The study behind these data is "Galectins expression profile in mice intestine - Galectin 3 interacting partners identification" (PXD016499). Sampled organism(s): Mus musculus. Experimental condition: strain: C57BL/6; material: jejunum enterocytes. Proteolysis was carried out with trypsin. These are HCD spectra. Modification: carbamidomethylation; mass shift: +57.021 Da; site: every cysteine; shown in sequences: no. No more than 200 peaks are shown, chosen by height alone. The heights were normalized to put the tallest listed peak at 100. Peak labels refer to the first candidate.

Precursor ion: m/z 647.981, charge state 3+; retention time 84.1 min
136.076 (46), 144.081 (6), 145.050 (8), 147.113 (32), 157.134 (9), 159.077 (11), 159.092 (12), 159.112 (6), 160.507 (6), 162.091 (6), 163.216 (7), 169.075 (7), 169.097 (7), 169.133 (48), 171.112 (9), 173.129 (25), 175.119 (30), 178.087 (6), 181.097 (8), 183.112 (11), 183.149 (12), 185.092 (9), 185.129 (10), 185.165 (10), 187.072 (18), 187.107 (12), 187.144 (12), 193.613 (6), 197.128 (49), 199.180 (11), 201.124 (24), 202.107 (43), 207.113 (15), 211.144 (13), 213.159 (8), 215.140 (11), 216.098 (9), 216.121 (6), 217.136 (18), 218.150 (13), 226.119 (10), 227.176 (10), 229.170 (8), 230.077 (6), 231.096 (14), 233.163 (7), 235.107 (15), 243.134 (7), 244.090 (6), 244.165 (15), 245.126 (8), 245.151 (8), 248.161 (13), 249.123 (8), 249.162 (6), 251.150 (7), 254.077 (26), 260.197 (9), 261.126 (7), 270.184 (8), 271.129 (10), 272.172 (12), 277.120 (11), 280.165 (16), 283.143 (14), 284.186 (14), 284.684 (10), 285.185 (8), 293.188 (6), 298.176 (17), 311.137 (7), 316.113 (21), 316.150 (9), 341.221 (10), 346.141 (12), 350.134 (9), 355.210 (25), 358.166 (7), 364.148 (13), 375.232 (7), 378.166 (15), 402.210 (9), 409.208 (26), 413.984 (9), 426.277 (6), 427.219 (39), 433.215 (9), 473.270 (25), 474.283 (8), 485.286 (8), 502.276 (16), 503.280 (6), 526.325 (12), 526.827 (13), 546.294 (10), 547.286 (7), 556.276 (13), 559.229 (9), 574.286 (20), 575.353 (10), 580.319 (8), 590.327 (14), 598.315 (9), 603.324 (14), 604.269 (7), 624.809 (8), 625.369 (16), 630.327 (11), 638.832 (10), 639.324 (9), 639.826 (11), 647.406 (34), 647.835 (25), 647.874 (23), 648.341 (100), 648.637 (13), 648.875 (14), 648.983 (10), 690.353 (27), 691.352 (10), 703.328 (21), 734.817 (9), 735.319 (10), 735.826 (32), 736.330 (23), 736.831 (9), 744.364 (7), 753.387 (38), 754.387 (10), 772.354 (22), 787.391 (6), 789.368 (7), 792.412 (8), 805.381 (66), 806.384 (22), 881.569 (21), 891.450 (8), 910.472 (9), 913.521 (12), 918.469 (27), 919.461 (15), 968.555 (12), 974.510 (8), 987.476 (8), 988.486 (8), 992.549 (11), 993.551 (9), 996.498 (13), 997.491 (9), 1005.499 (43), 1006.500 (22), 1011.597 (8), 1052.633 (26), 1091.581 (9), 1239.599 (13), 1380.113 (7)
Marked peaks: 805.381 -> y7 | 197.128 -> b2 | 169.133 -> a2 | 1005.499 -> y9 | 427.219 -> b4 | 147.113 -> y1 | 918.469 -> y8 | 690.353 -> y6 | 409.208 -> b4-18 | 355.210 -> y3 | 201.124 -> y2-17 | 806.384 -> y7 iso1 | 1006.500 -> y9 iso1 | 772.354 -> b7-18 | 703.328 -> b6 | 574.286 -> b5 | 298.176 -> b3 | 502.276 -> y4 | 280.165 -> b3-18 | 378.166 -> internal-TEF | 603.324 -> y5 | 1239.599 -> y11 | 364.148 -> internal-FES | 218.150 -> y2 | 556.276 -> b5-18 | 346.141 -> internal-FES-18 | 546.294 -> a5 | 691.352 -> y6 iso1 | 316.150 -> internal-SLD | 270.184 -> a3 | 988.486 -> y9-18 iso1 | 987.476 -> y9-18 | 503.280 -> y4 iso1
Leading candidate: (+26)-VATEFESFSLDSTFHAK - probable, 90%
PTMs: an acetaldehyde adduct on the N-terminus | Theoretical neutral mass: 1940.9156 Da | Intensity explained: 31% | Bonds covered: 14 of 16 | Taxon: Mus musculus | Order taken from the database: V1-A2, S7-F8